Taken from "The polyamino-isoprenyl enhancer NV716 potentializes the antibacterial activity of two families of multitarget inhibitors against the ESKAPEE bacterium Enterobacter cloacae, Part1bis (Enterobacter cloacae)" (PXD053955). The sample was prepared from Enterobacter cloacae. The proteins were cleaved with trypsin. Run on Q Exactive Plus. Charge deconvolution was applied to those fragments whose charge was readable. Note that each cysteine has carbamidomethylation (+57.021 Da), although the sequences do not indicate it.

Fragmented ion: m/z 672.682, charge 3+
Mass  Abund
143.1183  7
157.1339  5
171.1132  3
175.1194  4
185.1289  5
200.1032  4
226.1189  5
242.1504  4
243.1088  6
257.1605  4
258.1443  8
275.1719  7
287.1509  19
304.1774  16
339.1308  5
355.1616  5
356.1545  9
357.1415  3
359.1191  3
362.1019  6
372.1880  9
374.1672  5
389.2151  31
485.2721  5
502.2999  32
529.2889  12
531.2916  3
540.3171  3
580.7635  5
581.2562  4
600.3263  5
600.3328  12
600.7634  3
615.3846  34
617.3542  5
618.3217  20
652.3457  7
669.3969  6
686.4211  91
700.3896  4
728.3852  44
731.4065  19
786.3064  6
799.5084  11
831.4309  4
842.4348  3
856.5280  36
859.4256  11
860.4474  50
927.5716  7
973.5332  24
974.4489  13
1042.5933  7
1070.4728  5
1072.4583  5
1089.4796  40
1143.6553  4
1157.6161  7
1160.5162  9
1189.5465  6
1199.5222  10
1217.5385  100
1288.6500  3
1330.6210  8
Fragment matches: int. GI-CO = 143.1183 | int. IA-CO = 157.1339 | int. GI = 171.1132 | int. IA = 185.1289 | int. QA = 200.1032 | int. PQ = 226.1189 | int. AGI = 242.1504 | int. NQ = 243.1088 | y2-H2O = 257.1605 | y2-NH3 = 258.1443 | y2 = 275.1719 | b2-NH3 = 287.1509 | b2 = 304.1774 | int. DDAG = 359.1191 | int. MDD = 362.1019 | y3-NH3 = 372.1880 | y3 = 389.2151 | y4-NH3 = 485.2721 | y4 = 502.2999 | b4 = 529.2889 | b10^2 = 580.7635 | b5 = 600.3263 | b11-NH3^2 = 600.7634 | y5 = 615.3846 | y6-NH3 = 669.3969 | y6 = 686.4211 | a6 = 700.3896 | b6 = 728.3852 | y7 = 799.5084 | a7 = 831.4309 | y8 = 856.5280 | b7 = 859.4256 | y9 = 927.5716 | b8 = 974.4489 | y10 = 1042.5933 | b9-NH3 = 1072.4583 | b9 = 1089.4796 | y11 = 1157.6161 | b10 = 1160.5162 | a11 = 1189.5465 | b11-H2O = 1199.5222 | b11 = 1217.5385 | y12 = 1288.6500 | b12 = 1330.6210
Top candidate: FRPQAQMDDAGIALLNQK
Chance of being right: 0.99
PTMs: none | Monoisotopic mass: 2015.0258 Da | Matched intensity: 77% | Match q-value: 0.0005 | Neutral mass: 2015.024 Da